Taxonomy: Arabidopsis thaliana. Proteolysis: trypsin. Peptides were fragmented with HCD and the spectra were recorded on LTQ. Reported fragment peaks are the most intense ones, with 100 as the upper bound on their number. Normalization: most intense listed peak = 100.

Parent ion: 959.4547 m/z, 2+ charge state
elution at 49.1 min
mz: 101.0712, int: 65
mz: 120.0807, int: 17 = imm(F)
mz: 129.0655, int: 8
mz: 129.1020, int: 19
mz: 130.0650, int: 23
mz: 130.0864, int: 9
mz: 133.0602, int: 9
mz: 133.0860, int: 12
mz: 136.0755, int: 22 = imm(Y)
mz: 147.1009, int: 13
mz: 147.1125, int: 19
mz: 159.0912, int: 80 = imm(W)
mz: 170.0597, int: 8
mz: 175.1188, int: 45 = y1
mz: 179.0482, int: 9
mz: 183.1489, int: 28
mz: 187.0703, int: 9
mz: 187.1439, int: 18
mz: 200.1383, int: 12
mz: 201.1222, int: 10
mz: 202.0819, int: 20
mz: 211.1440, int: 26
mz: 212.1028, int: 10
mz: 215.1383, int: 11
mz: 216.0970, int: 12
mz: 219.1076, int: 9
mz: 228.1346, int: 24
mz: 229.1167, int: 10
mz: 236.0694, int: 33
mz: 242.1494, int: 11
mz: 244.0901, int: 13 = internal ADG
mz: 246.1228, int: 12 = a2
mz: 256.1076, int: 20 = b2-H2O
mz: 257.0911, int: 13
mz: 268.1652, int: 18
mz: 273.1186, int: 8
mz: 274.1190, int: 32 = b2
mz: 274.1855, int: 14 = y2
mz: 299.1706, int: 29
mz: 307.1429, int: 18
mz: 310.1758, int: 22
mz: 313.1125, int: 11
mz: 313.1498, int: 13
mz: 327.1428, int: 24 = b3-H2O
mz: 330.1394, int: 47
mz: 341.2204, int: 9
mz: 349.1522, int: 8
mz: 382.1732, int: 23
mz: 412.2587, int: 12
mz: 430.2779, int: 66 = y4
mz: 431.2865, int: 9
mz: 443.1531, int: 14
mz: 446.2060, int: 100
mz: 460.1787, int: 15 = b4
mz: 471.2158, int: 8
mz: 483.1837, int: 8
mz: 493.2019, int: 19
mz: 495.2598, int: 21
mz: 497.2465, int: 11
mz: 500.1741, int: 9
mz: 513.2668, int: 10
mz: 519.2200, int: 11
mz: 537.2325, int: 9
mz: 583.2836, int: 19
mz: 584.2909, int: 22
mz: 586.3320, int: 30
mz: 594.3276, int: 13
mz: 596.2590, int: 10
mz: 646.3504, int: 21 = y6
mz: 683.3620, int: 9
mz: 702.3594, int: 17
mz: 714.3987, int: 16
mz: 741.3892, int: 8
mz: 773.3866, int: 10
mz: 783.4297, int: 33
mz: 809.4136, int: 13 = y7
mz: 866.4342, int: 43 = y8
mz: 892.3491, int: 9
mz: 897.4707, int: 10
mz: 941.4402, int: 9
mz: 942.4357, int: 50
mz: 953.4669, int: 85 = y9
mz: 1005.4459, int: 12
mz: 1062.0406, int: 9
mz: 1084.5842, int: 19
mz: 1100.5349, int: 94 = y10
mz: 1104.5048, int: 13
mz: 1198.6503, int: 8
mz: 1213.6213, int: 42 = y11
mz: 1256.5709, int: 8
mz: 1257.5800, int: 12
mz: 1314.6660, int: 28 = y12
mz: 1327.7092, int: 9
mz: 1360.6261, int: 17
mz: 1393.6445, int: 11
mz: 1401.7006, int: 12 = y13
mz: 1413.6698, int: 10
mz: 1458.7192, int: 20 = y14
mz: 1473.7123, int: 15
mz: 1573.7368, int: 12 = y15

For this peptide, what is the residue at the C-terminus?
R (arginine).

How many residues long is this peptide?
18 amino acid residues.

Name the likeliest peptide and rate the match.
WSADGSTLFSGYTDGVVR - 99%

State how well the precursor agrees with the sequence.
theoretical_mz=959.4525; error=+2.3 ppm.

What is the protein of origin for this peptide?
Small ribosomal subunit protein RACK1x (RACK1C, Q9LV28), residues 302 to 319; it is shared, with other genes numbering 2.